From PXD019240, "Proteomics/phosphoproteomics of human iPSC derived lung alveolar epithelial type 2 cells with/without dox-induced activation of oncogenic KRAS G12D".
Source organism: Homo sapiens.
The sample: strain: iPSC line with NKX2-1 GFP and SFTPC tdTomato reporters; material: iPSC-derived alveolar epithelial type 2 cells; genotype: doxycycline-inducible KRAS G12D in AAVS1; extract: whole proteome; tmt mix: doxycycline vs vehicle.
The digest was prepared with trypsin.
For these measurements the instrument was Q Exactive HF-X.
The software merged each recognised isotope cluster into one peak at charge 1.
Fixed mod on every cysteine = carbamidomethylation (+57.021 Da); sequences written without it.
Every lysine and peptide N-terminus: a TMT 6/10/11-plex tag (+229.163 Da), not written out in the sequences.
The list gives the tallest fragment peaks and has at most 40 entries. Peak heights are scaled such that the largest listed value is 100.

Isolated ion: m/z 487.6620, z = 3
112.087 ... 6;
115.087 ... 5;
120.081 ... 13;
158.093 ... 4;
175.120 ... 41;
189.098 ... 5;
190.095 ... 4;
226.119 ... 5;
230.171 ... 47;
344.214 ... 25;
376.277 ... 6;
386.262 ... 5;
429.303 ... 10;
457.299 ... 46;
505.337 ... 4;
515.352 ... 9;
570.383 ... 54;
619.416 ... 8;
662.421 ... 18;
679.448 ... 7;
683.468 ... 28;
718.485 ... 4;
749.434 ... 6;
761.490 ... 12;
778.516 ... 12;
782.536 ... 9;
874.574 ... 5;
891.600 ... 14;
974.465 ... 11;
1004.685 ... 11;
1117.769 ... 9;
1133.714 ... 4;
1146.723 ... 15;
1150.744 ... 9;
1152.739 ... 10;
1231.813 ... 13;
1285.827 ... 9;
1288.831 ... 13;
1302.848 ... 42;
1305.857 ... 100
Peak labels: Imm-R-NH3 (112.087), Imm-F (120.081), y1-NH3 (158.093), y1 (175.120), intact tag (230.171), b1 (344.214), a2 (429.303), b2 (457.299), internal FK (505.337), y2-NH3 (515.352), b3 (570.383), y3-NH3 (662.421), y3 (679.448), b4 (683.468), y4-NH3 (761.490), y4 (778.516), b5 (782.536), y5-NH3 (874.574), y5 (891.600), y6 (1004.685), y7 (1117.769)
Peptide: NLLIVFKR
Assignment confidence: 99%
Mods: only the fixed ones | Molecular formula: C64[13C]8H123N15[15N]2O14 | Error: -0.2 ppm | Intensity explained: 58% | Bonds covered: 6 of 7 | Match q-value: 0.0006 | Protein: Zinc finger protein 292 (ZNF292, O60281) | Organism: Homo sapiens | Measured neutral mass: 1459.964 Da | Stretches of unproven order: F6-K7